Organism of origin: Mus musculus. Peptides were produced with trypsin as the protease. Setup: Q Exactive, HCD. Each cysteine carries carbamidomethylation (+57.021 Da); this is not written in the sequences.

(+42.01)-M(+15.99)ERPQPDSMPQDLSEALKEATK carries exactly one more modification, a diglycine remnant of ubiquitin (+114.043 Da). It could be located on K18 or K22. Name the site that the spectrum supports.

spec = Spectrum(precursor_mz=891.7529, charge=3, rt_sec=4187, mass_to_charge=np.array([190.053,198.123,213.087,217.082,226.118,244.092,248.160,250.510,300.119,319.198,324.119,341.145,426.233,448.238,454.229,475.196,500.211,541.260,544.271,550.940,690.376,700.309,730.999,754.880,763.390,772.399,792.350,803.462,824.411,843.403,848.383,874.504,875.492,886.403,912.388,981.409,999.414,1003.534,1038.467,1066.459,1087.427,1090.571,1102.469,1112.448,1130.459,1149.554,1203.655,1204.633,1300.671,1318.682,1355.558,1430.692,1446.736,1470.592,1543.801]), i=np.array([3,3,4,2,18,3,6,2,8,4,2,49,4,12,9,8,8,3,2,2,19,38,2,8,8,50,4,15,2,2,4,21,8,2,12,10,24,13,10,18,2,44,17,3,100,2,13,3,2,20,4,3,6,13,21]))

Compatible with y2 at 248.160, y3 at 319.198 and y4 at 448.238: K18. Not compatible: K22. Localized to K18: (+42.01)-M(+15.99)ERPQPDSMPQDLSEALK(+114.04)EATK.

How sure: confident, 99%
Peak identities:
190.053 b1
198.123 PQ-CO internal
213.087 PD internal
217.082 SE internal
226.118 PQ internal
244.092 QD internal
248.160 y2
300.119 PDS internal
319.198 y3
341.145 QPD internal
448.238 y4
454.229 PQDL internal
475.196 b3
500.211 b8²⁺
541.260 PQDLS internal
544.271 K(+114.04)EAT internal
690.376 y5
700.309 b5
763.390 y13-H2O²⁺
772.399 y13²⁺
792.350 b13²⁺
803.462 y6
848.383 b7-CH4SO
874.504 y7
912.388 b7
981.409 b8-H2O
999.414 b8
1003.534 y8
1066.459 b9-CH4SO
1090.571 y9
1102.469 a9
1112.448 b9-H2O
1130.459 b9
1203.655 y10
1300.671 y11-H2O
1318.682 y11
1355.558 b11
1446.736 y12
1470.592 b12
1543.801 y13